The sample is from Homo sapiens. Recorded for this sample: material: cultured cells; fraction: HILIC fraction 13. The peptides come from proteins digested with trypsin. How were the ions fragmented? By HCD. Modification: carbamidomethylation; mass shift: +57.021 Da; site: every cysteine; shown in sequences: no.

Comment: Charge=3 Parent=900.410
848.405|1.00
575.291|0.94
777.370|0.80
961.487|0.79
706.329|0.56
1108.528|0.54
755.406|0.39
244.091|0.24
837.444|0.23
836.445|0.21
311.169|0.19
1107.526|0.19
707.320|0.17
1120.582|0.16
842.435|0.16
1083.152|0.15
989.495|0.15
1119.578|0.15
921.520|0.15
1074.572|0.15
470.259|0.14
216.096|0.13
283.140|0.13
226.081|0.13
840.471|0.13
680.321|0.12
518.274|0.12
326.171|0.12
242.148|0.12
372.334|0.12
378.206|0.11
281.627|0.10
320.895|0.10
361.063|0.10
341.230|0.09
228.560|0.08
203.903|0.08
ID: NEMNCKEDQFQ(+0.98)LSLLAAMGNTQR
ID confidence: 35%
Alternative assignments: NEMN(+0.98)CKEDQFQLSLLAAMGNTQR - 30%; NEMNCKEDQ(+0.98)FQLSLLAAMGNTQR - 20%
The peaks do not settle the modification site.
Species: Homo sapiens; Precursor neutral mass: 2698.208 Da
Marked peaks for the leading candidate:
mz,ion
216.10,a2
226.08,b2-H2O
244.09,b2
518.27,y4
575.29,y5
706.33,y6
777.37,y7
848.41,y8
961.49,y9
1074.57,y10